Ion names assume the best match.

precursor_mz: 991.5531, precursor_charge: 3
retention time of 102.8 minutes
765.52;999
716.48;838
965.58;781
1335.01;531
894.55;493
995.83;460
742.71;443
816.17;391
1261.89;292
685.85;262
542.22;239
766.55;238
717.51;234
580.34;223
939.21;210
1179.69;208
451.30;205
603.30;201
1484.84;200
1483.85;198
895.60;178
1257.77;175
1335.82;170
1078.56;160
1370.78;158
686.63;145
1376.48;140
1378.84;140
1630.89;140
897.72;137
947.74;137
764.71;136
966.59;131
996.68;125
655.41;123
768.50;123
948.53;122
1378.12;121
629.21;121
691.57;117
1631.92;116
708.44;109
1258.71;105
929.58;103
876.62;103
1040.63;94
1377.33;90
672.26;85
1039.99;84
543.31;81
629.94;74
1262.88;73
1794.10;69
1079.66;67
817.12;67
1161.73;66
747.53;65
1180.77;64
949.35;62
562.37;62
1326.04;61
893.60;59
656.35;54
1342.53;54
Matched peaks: {"y4": 765.52, "b4": 716.48, "y6": 965.58, "y5": 894.55, "b15-H2O²⁺": 995.83, "b11²⁺": 742.71, "b12²⁺": 816.17, "b20²⁺ or y20-H2O²⁺": 1261.89, "b10²⁺": 685.85, "y4 isotope": 766.55, "b4 isotope": 717.51, "y2": 580.34, "b14-H2O²⁺": 939.21, "y8": 1179.69, "y1": 451.30, "b3": 603.30, "b11 isotope": 1484.84, "b11": 1483.85, "y5 isotope": 895.60, "b9": 1257.77, "y7": 1078.56, "b10": 1370.78, "b12": 1630.89, "b13²⁺": 897.72, "y6 isotope": 966.59, "b12 isotope": 1631.92, "y3": 708.44, "b9 isotope": 1258.71, "b16²⁺": 1039.99, "b13": 1794.10, "y7 isotope": 1079.66, "y8-H2O": 1161.73, "y4-H2O": 747.53, "y8 isotope": 1180.77, "y2-H2O": 562.37}
Hits: {"(itraq8)-QGLLPSLEDLLFYTIAEGQEK(itraq8)": "99%"}
Modifications: an iTRAQ 8-plex tag on the N-terminus and an iTRAQ 8-plex tag on K21
Chemical formula: C122[13C]14H218N30[15N]2O41
Calculated monoisotopic mass: 2971.6368 Da
Precursor mass error: +0.2 ppm
Cleavages seen: 14 of 20
From protein: Glutaminase kidney isoform, mitochondrial (Gls, P13264)
Position in protein: 138-158
Measured neutral mass: 2971.637 Da

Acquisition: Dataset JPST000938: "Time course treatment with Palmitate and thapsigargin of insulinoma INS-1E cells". Biological source: Rattus rattus. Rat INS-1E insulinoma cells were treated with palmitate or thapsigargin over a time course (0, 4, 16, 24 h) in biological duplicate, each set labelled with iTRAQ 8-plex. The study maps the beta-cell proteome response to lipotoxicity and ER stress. Experimental condition: material: INS-1E insulinoma cells; strain: INS-1E. The sample was digested using trypsin. For these measurements the instrument was LTQ Orbitrap Velos and fragmentation was done by CID. Fragment masses are of low resolution, good to about 0.5 m/z.